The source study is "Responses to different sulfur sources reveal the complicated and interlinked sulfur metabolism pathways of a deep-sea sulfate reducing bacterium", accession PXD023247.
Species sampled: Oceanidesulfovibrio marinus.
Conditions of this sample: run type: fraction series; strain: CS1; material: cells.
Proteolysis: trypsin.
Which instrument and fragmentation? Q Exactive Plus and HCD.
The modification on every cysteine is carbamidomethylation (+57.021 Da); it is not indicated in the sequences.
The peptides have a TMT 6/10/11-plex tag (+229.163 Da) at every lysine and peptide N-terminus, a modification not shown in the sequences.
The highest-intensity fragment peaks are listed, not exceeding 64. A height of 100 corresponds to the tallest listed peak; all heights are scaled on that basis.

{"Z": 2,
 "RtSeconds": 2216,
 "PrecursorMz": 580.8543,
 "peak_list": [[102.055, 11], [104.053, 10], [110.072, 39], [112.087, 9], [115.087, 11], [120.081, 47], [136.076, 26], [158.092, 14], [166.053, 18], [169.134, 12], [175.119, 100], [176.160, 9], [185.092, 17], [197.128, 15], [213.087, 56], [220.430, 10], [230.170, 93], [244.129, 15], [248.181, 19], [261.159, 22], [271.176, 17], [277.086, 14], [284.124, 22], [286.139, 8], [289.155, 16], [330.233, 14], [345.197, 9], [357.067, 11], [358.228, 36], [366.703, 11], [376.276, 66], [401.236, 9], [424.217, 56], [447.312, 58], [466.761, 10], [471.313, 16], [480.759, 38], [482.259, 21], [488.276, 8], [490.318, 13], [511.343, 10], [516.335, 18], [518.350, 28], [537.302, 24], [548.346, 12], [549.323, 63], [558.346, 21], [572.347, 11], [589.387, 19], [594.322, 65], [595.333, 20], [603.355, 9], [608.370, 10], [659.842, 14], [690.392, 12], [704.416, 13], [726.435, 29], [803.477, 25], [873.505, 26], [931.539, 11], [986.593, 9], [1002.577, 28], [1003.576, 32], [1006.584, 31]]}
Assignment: QLSPAFLR (confidence 99%)
PTMs: only the fixed ones; Elemental formula: C51[13C]4H90N13[15N]O13; Theoretical neutral mass: 1159.6916 Da; Backbone bonds with an ion: 6 of 7; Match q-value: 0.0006; Observed mass: 1159.694 Da
Peak assignments: 112.087 [imm R-NH3], 120.081 [imm F], 158.092 [y1-NH3], 175.119 [y1], 230.170 [tag ion], 271.176 [y2-NH3], 330.233 [a1], 358.228 [b1], 471.313 [b2], 558.346 [b3], 690.392 [y6], 726.435 [b5], 803.477 [y7], 873.505 [b6], 986.593 [b7]